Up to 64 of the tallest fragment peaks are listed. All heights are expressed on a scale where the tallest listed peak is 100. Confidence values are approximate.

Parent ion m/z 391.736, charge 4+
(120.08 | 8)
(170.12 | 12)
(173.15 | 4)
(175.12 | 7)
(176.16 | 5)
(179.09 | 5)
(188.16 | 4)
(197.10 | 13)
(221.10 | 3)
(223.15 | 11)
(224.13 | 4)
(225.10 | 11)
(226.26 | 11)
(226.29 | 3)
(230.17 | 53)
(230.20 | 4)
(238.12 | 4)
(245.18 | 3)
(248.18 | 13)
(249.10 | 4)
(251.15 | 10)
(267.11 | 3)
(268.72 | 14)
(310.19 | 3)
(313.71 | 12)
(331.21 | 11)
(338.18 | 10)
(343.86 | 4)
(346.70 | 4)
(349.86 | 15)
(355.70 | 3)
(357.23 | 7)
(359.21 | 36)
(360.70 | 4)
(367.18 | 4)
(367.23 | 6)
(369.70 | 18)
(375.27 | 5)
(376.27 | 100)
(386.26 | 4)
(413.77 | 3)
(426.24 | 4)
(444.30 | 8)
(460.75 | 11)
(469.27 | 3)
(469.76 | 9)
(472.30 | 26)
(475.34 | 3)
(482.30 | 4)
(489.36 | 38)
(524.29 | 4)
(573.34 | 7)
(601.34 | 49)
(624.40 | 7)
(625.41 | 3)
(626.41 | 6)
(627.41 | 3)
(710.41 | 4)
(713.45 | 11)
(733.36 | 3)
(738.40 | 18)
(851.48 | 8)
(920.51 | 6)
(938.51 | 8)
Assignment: [TMT6plex]-ELEHLSHIK[TMT6plex]
How sure: secure
Theoretical neutral mass: 1562.9186 Da
Cleavages seen: 8 of 8
Protein: THO complex subunit 7 (THOC7, Q6I9Y2)
Protein positions: 145-153
Observed mass: 1562.915 Da
Order not shown by the fragments: none
Fragment annotation: internal SH-CO (197.10), internal HL-CO (223.15), internal SH (225.10), tag ion (230.17), y2^2+ (245.18), internal EH-H2O (249.10), internal HL (251.15), internal EH (267.11), y3^2+ (313.71), a1 (331.21), internal HLS (338.18), y4^2+ (357.23), b1 (359.21), b4-H2O^2+ (360.70), b4^2+ (369.70), y1 (376.27), y5^2+ (413.77), b5^2+ (426.24), a2 (444.30), b6-H2O^2+ (460.75), b6^2+ (469.76), b2 (472.30), y6^2+ (482.30), y2 (489.36), a3 (573.34), b3 (601.34), y3 (626.41), a4 (710.41), y4 (713.45), b4 (738.40), b5 (851.48), b6-H2O (920.51), b6 (938.51)

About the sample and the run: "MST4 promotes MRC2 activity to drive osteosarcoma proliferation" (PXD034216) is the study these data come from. Sampled organism(s): Homo sapiens. Conditions of this sample: strain: SaOS-2; material: osteosarcoma cells; tmt mix: MST4 overexpression and empty vector control, three replicates each. The proteins were cleaved with trypsin. Recorded with HCD fragmentation (instrument: Orbitrap Fusion).